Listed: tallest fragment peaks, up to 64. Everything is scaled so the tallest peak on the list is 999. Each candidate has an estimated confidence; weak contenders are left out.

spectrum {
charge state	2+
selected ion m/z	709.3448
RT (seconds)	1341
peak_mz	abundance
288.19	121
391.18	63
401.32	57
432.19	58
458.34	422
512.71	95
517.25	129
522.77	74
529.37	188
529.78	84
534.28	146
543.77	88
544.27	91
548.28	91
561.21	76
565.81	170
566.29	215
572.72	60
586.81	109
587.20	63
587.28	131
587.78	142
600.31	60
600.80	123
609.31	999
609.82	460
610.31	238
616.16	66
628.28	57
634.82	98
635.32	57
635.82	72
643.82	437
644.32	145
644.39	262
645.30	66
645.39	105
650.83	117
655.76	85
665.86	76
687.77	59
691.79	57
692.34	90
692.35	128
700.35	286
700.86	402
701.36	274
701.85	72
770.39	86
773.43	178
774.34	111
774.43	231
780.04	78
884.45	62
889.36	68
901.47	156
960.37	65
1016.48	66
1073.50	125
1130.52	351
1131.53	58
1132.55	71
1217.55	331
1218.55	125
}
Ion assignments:
m/z 288.19: b3
m/z 401.32: y3
m/z 458.34: y4
m/z 517.25: b6
m/z 529.37: y5
m/z 565.81: y11++
m/z 587.28: b12++
m/z 600.31: y12-H2O++
m/z 609.31: y12++
m/z 628.28: b7-NH3
m/z 643.82: b13++
m/z 644.39: y6
m/z 645.30: b7
m/z 665.86: y13++
m/z 700.35: p-H2O++
m/z 773.43: y7
m/z 774.43: b8
m/z 884.45: y8-NH3
m/z 889.36: b9
m/z 901.47: y8
m/z 960.37: b10
m/z 1016.48: y9
m/z 1073.50: y10
m/z 1130.52: y11
m/z 1131.53: y11 13C
m/z 1217.55: y12
m/z 1218.55: y12 13C
Ranked matches: {"SLSGGDQEDAGRIL": "99%"}
Mods: none; Elemental formula: C57H96N18O24; Calculated monoisotopic mass: 1416.6845 Da; Intensity explained: 54%; Cleavages seen: 13 of 13; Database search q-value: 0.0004; Species: Homo sapiens; Observed mass: 1416.675 Da; Residues the ladder does not order: none

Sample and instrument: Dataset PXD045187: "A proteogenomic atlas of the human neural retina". The sample material stems from Homo sapiens. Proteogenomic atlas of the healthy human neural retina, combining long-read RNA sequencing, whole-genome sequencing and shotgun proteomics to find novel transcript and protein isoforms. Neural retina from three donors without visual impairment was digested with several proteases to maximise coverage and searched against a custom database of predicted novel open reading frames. Digestion: chymotrypsin. Recorded on timsTOF Pro 2. Low-resolution MS/MS; allow 0.5 m/z on fragment masses.